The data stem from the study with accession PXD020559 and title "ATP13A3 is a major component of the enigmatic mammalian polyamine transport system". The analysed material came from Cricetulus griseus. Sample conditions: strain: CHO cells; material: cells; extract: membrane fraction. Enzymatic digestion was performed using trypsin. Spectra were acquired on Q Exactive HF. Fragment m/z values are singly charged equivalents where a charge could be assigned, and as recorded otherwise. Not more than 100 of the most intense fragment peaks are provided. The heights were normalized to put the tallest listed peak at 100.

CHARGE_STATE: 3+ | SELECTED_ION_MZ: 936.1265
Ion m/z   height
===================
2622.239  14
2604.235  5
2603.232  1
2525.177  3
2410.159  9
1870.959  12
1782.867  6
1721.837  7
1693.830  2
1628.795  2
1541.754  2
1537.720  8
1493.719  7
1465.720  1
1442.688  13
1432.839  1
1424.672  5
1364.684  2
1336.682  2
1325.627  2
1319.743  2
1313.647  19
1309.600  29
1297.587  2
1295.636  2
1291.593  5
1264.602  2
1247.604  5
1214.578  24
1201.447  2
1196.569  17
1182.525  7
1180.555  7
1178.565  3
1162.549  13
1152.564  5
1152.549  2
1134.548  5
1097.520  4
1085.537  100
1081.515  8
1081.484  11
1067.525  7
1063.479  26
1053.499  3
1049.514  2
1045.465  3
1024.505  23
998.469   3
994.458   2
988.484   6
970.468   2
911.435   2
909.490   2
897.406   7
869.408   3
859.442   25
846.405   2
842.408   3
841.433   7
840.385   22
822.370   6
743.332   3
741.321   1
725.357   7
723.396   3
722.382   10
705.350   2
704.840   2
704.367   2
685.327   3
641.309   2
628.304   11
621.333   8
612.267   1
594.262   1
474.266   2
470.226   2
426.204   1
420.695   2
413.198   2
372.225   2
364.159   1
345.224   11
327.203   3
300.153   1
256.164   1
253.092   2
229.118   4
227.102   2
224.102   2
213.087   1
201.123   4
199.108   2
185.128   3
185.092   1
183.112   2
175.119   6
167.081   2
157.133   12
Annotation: {"y1 +R": 175.12, "y3 +GL": 345.22, "y4 +E": 474.27, "y5 +F": 621.33, "y6 +T": 722.38, "y7 +H": 859.44, "y8 +E": 988.48, "y9 +P": 1085.54, "y10 +E": 1214.58, "y11 +V": 1313.65, "y12 +E": 1442.69, "y13 +V": 1541.75, "y14 +S": 1628.80, "y16 +GP": 1782.87, "y22": 2410.16, "y23 +N[Deamidated]": 2525.18, "y24 +P": 2622.24, "b2 +AL": 185.13, "b7": 725.36, "b10 +ALD": 1024.51, "b14": 1364.68, "b15 +E": 1493.72, "b17 +VE": 1721.84, "y6-18": 704.37, "y6-17": 705.35, "y7-18": 841.43, "y7-17": 842.41, "y8-18": 970.47, "y9-18": 1067.53, "y10-18": 1196.57, "y11-18": 1295.64, "y12-18": 1424.67, "y24-18": 2604.24, "b13-18": 1247.60, "a2": 157.13, "a14": 1336.68, "a15": 1465.72, "a17": 1693.83, "internal PS-18": 167.08, "internal PS": 185.09, "internal EP-28": 199.11, "internal LD-28": 201.12, "internal PN[Deamidated]": 213.09, "internal EP": 227.10, "internal LD": 229.12, "internal DAL": 300.15, "internal PEH": 364.16, "internal PSVEVE": 641.31, "internal PEHTFE": 741.32}
Rank 1: ALPN[Deamidated]GRDALDGPSVEVEPEHTFEGLR 0.95
Mods: deamidation on N4 | Calculated mass: 2805.3570 Da | Measured neutral mass: 2805.358 Da